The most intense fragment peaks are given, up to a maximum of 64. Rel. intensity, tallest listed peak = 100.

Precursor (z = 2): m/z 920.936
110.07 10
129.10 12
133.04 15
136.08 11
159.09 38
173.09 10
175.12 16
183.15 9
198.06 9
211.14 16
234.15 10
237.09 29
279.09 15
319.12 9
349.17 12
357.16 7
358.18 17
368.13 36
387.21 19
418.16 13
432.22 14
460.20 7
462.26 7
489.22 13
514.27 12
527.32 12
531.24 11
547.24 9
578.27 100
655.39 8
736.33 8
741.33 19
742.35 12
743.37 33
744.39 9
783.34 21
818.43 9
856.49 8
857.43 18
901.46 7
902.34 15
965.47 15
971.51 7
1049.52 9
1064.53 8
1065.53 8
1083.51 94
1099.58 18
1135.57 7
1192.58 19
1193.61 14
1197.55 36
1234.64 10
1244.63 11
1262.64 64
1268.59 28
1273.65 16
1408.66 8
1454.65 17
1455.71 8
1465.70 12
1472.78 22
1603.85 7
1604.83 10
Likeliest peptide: ILC(+57.02)WANPNEPVDAGER (0.99)
Molecular formula: C79H121N23O26S | Theoretical neutral mass: 1839.8574 Da | Cleavages seen: 8 of 15 | Precursor neutral mass: 1839.857 Da
Annotated peaks:
110.07 10 ?
129.10 12 ?
133.04 15 immonium C(cam)
136.08 11 ?
159.09 38 immonium W
173.09 10 ?
175.12 16 y(1)
183.15 9 ?
198.06 9 ?
211.14 16 ?
234.15 10 ?
237.09 29 ?
279.09 15 ?
319.12 9 ?
349.17 12 ?
357.16 7 ?
358.18 17 ?
368.13 36 ?
387.21 19 b(3)
418.16 13 int. C(+57.02)WA
432.22 14 y(4)
460.20 7 int. LC(+57.02)W
462.26 7 ?
489.22 13 ?
514.27 12 ?
527.32 12 ?
531.24 11 int. LC(+57.02)WA
547.24 9 y(5)
578.27 100 ?
655.39 8 ?
736.33 8 ?
741.33 19 ?
742.35 12 ?
743.37 33 y(7)
744.39 9 ?
783.34 21 ?
818.43 9 ?
856.49 8 ?
857.43 18 ?
901.46 7 ?
902.34 15 ?
965.47 15 ?
971.51 7 ?
1049.52 9 ?
1064.53 8 ?
1065.53 8 ?
1083.51 94 y(10)
1099.58 18 ?
1135.57 7 ?
1192.58 19 ?
1193.61 14 ?
1197.55 36 y(11)
1234.64 10 ?
1244.63 11 ?
1262.64 64 ?
1268.59 28 y(12)
1273.65 16 ?
1408.66 8 ?
1454.65 17 ?
1455.71 8 ?
1465.70 12 ?
1472.78 22 ?
1603.85 7 ?
1604.83 10 ?

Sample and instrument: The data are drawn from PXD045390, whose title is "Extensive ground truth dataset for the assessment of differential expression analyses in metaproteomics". The peptides result from digestion with trypsin. Acquisition details: instrument Orbitrap Exploris 480, fragmentation HCD.